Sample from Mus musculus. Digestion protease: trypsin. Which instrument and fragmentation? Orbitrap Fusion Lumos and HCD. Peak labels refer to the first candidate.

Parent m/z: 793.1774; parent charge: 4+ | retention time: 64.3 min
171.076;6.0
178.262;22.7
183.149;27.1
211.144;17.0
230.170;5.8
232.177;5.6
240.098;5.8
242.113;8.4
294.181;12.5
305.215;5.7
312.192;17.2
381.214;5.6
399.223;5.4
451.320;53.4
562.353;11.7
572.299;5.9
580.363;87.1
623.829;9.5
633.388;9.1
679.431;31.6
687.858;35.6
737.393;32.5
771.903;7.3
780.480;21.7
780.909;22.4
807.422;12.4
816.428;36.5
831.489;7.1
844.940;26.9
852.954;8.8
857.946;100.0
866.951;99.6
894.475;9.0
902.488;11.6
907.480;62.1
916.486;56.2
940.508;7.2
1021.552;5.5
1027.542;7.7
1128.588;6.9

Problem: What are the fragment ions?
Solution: 451.32 [y1 +K(tmtpro)] | 580.36 [y2 +E] | 679.43 [y3 +V] | 780.48 [y4 +T] | 940.51 [y5 +C(cam)] | 1027.54 [y6 +S] | 1128.59 [y7 +T] | 623.83 [b8++] | 687.86 [b9++ +Q] | 737.39 [b10++ +V] | 780.91 [b11++ +S] | 816.43 [b12++ +A] | 866.95 [b13++ +T] | 916.49 [b14++ +V] | 1021.55 [b16++ +PI] | 562.35 [y2-H2O] | 771.90 [b11-H2O++] | 807.42 [b12-H2O++] | 857.95 [b13-H2O++] | 907.48 [b14-H2O++] | 183.15 [int PI-CO] | 211.14 [int PI] | 294.18 [int PIT-H2O] | 312.19 [int PIT] | 399.22 [int PITS] | 305.22 [intact tag]

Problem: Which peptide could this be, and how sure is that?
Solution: (tmtpro)-ETSRPNWAQVSATVPITSC(cam)TVEK(tmtpro)
Reliability: very high

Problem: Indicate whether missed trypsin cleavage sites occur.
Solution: No missed sites.

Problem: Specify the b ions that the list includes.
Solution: b8, b9, b10, b11, b12, b13, b14 and b16.

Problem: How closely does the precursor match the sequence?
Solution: +2.2 ppm, based on a calculated m/z of 793.1756.

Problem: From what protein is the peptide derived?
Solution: Titin (Ttn, A2ASS6), residues 21218 to 21240.